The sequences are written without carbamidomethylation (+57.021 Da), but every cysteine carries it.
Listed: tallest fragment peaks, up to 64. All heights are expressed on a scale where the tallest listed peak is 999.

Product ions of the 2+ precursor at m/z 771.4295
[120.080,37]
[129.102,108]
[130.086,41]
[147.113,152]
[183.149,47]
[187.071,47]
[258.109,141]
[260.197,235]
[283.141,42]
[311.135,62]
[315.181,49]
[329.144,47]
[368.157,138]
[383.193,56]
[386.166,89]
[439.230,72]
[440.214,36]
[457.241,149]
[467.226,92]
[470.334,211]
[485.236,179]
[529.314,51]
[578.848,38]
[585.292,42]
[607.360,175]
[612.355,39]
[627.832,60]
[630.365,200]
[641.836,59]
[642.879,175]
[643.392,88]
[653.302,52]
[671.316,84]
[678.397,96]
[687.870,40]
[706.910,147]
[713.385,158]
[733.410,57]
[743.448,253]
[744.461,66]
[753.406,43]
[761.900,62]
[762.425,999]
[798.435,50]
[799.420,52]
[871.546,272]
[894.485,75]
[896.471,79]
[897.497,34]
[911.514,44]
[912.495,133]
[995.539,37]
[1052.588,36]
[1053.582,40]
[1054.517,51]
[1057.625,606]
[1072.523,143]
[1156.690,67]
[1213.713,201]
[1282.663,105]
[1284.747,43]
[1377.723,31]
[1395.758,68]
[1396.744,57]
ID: EGAAGVWKICPILK
Confidence: confident, 99%
Other contenders: none
Calculated mass: 1540.8436 Da
Precursor error: +0.6 ppm
Explained intensity: 82%
Peak labels: 147.113 = y1, 260.197 = y2, 470.334 = y4, 630.365 = y5, 743.448 = y6, 871.546 = y7, 1057.625 = y8, 529.314 = y8(2+), 1156.690 = y9, 578.848 = y9(2+), 1213.713 = y10, 607.360 = y10(2+), 1284.747 = y11, 642.879 = y11(2+), 678.397 = y12(2+), 706.910 = y13(2+), 187.071 = b2, 258.109 = b3, 329.144 = b4, 386.166 = b5, 485.236 = b6, 671.316 = b7, 912.495 = b9, 1072.523 = b10, 585.292 = b11(2+), 1282.663 = b12, 641.836 = b12(2+), 1395.758 = b13, 129.102 = y1-H2O, 130.086 = y1-NH3, 311.135 = b4-H2O, 368.157 = b5-H2O, 467.226 = b6-H2O, 653.302 = b7-H2O, 894.485 = b9-H2O, 1054.517 = b10-H2O, 1377.723 = b13-H2O, 457.241 = a6, 762.425 = precursor-H2O(2+), 315.181 = internal WK

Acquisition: Experimental condition: run type: standard. Peptide fragmentation: HCD. Origin: chemical peptide synthesis.